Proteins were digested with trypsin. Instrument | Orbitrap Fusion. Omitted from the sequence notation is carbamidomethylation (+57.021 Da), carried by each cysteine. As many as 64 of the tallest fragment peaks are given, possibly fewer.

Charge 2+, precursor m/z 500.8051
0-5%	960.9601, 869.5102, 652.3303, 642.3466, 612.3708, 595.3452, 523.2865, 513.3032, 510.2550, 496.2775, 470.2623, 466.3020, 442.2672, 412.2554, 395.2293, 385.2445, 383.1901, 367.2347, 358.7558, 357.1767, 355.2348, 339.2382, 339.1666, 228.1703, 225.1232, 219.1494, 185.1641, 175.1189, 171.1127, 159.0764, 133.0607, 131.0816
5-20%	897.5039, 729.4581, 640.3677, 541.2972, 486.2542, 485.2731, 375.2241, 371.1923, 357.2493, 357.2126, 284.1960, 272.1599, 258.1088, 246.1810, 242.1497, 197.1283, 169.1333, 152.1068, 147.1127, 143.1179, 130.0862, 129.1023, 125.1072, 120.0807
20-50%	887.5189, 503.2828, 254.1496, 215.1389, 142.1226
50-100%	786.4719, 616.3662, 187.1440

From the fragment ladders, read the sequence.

Neutral mass 999.596 Da (precursor m/z 500.8051, 2+).

y series (read from the C-terminus; start 19.018, water plus a proton):
y1 147.1127: +128.0949 = K
y2 246.1810: +99.0683 = V
y3 375.2241: +129.0431 = E
y4 503.2828: +128.0587 = Q
y5 616.3662: +113.0834 = L/I
y7 786.4719: +170.1057 = possibly A + V, or G + L/I
y8 887.5189: +101.0470 = T
How far from the last y ion to MH+? 113.08 = L/I

b-ion series, N-terminus onward, starting at 1.007 (a proton):
b2 215.1389: +214.1316 = possibly L/I + T
b3 272.1599: +57.0210 = G
b4 385.2445: +113.0846 = L/I

The matching sequence is LTGILQEVK, which has a calculated mass of 999.596 Da. These steps cannot tell L from I.

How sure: 99%
Peaks accounted for:
147.1127  y1 +K
246.1810  y2 +V
375.2241  y3 +E
503.2828  y4 +Q
616.3662  y5 +L
786.4719  y7 +GI
887.5189  y8 +T
215.1389  b2 +LT
272.1599  b3 +G
385.2445  b4 +I
129.1023  y1-H2O
130.0862  y1-NH3
228.1703  y2-H2O
357.2126  y3-H2O
485.2731  y4-H2O
486.2542  y4-NH3
869.5102  y8-H2O
197.1283  b2-H2O
254.1496  b3-H2O
367.2347  b4-H2O
187.1440  a2
357.2493  a4
131.0816  internal TG-CO
143.1179  internal GI-CO
159.0764  internal TG
171.1127  internal GI
242.1497  internal LQ
258.1088  internal QE
284.1960  internal GIL
339.1666  internal QEV-H2O
355.2348  internal ILQ
357.1767  internal QEV
371.1923  internal LQE
412.2554  internal GILQ
470.2623  internal LQEV